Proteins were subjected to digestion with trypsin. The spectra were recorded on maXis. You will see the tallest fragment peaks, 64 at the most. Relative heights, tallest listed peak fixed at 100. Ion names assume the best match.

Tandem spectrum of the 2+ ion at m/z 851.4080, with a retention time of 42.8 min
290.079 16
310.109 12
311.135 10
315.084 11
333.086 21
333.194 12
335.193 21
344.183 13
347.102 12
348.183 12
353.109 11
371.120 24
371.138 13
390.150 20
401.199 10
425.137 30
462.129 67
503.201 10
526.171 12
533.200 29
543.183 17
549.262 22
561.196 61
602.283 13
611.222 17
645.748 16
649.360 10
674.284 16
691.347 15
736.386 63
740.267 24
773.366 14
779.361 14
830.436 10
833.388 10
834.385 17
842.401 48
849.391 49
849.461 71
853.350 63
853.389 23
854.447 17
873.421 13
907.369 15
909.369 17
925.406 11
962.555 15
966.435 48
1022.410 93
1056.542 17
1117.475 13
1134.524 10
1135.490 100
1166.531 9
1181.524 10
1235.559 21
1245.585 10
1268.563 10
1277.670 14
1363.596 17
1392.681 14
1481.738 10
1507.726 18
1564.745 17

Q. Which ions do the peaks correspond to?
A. 310.11 = b3+, 335.19 = y3+, 425.14 = b4+, 611.22 = b5+, 649.36 = y6+, 736.39 = y7+, 740.27 = b6+, 842.40 = prec-H2O++, 849.46 = y8+, 853.35 = b7+, 962.56 = y9+, 966.44 = b8+, 1181.52 = b10+, 1268.56 = b11+, 1277.67 = y11+, 1392.68 = y12+, 1507.73 = y13+, 1564.75 = y14+

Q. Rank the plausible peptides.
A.
- HGDDWELISQSVSTK	near certain, 99%